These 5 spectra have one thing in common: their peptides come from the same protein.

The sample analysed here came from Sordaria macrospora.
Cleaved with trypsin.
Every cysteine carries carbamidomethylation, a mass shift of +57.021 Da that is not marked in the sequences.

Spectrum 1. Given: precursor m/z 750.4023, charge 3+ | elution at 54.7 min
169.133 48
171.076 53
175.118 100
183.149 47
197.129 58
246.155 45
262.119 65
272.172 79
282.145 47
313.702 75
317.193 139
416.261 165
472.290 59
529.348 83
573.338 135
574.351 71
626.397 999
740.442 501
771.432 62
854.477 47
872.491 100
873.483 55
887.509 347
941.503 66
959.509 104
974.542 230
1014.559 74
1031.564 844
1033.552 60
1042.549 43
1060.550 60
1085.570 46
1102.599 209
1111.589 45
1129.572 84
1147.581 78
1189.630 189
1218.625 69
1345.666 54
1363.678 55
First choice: KPVFTPTTSTSAGSFNPIVAAR
Reliability: 0.99
Peak assignments: 626.397 is y6; 1031.564 is y10; 740.442 is y7; 887.509 is y8; 974.542 is y9; 1102.599 is y11; 1189.630 is y12; 416.261 is y4; 317.193 is y3; 573.338 is b5; 959.509 is b9; 175.118 is y1; 872.491 is b8; 1129.572 is b11-H2O; 529.348 is y5; 1147.581 is b11; 313.702 is y6²⁺; 1218.625 is b12; 941.503 is b9-H2O; 262.119 is FN internal; 771.432 is b7; 1060.550 is b10; 472.290 is b4; 197.129 is PV internal; 1345.666 is b14-NH3; 169.133 is PV-CO internal; 854.477 is b8-H2O; 1085.570 is y11-NH3; 246.155 is y2; 1042.549 is b10-H2O

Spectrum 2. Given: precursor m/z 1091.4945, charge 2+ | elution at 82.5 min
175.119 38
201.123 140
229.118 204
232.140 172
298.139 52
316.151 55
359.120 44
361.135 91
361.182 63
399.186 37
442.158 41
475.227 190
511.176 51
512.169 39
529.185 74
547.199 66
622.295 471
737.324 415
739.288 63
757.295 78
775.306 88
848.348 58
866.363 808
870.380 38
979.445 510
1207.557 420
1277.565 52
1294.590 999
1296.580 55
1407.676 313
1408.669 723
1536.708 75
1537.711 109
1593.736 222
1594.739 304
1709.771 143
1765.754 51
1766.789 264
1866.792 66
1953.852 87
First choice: VESTGDGELSDLIEDFNEGR
Reliability: 0.99
Peak assignments: 1294.590 is y11; 866.363 is y7; 979.445 is y8; 622.295 is y5; 1207.557 is y10; 737.324 is y6; 1407.676 is y12; 1594.739 is y14 M+1; 1593.736 is y14; 229.118 is b2; 475.227 is y4; 232.140 is y2; 201.123 is a2; 1537.711 is y13 M+1; 361.135 is STGD internal; 775.306 is b8; 1953.852 is y18; 757.295 is b8-H2O; 1536.708 is y13; 361.182 is y3; 848.348 is y7-H2O; 316.151 is b3; 1277.565 is y11-NH3; 298.139 is b3-H2O; 359.120 is GDGE internal; 175.119 is y1; 870.380 is b9-H2O; 399.186 is b4-H2O

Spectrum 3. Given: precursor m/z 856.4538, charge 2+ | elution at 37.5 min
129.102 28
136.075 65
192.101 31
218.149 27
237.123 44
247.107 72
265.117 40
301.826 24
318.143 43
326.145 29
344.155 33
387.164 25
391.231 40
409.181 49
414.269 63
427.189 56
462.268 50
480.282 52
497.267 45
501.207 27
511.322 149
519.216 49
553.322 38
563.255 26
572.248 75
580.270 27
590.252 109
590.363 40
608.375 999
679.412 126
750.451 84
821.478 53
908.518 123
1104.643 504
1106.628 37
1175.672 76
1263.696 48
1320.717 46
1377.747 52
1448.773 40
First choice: YTAGGSAPVSAAAPPPVAK
Reliability: 0.99
Peak assignments: 608.375 is y6; 1104.643 is y12; 511.322 is y5; 679.412 is y7; 908.518 is y10; 590.252 is b7-H2O; 750.451 is y8; 1175.672 is y13; 247.107 is b2-H2O; 136.075 is immonium Y; 414.269 is y4; 821.478 is y9; 462.268 is PPPVA internal; 519.216 is b6-H2O; 497.267 is PVSAAA internal; 237.123 is a2; 318.143 is b3-H2O; 265.117 is b2; 391.231 is PPPV internal; 129.102 is y1-H2O; 218.149 is y2

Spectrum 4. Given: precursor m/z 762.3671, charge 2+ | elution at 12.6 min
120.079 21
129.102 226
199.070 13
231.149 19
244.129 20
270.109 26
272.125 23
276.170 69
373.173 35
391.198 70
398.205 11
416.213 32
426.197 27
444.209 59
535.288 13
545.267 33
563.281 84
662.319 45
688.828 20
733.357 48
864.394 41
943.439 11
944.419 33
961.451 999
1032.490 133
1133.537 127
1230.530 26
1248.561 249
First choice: FKDTAPMAANTNSR
Reliability: 0.99
Peak assignments: 961.451 is y9; 1248.561 is y12; 1032.490 is y10; 1133.537 is y11; 563.281 is b5; 391.198 is b3; 276.170 is b2; 733.357 is y7; 662.319 is y6; 864.394 is y8; 944.419 is y9-NH3; 545.267 is b5-H2O; 416.213 is KDTA internal; 120.079 is immonium F; 244.129 is KD internal; 688.828 is y13²⁺; 535.288 is a5; 943.439 is y9-H2O

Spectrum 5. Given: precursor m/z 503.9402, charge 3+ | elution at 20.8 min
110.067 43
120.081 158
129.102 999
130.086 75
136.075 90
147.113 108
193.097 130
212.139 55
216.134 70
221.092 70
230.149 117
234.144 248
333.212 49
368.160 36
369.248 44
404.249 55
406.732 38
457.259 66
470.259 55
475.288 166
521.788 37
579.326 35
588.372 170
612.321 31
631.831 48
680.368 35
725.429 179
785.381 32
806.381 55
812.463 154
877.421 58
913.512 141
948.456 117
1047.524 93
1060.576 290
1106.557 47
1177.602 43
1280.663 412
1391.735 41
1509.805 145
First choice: TKGYFTSHLAAVSK
Reliability: 0.99
Peak assignments: 129.102 is y1-H2O; 1280.663 is y12; 1060.576 is y10; 234.144 is y2; 725.429 is y7; 588.372 is y6; 475.288 is y5; 120.081 is immonium F; 812.463 is y8; 1509.805 is parent; 913.512 is y9; 193.097 is GY-CO internal; 230.149 is b2; 147.113 is y1; 136.075 is immonium Y; 130.086 is y1-NH3; 221.092 is GY internal; 216.134 is y2-H2O; 457.259 is y9²⁺; 404.249 is y4; 470.259 is y13³⁺; 212.139 is b2-H2O; 333.212 is y3; 631.831 is y12-H2O²⁺; 1106.557 is b10; 1177.602 is b11; 1391.735 is y13-NH3; 406.732 is y8²⁺; 521.788 is y10-H2O²⁺; 368.160 is GYF internal; 785.381 is b7; 612.321 is y11²⁺

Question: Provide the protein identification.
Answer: Uncharacterized protein (SMACR_08461, A0A8S8ZEN4).

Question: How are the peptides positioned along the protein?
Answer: VESTGDGELSDLIEDFNEGR (61-80), TKGYFTSHLAAVSK (112-125), YTAGGSAPVSAAAPPPVAK (159-177), KPVFTPTTSTSAGSFNPIVAAR (178-199), FKDTAPMAANTNSR (489-502).

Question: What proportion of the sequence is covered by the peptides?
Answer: 11% coverage, from 89 of 797 residues.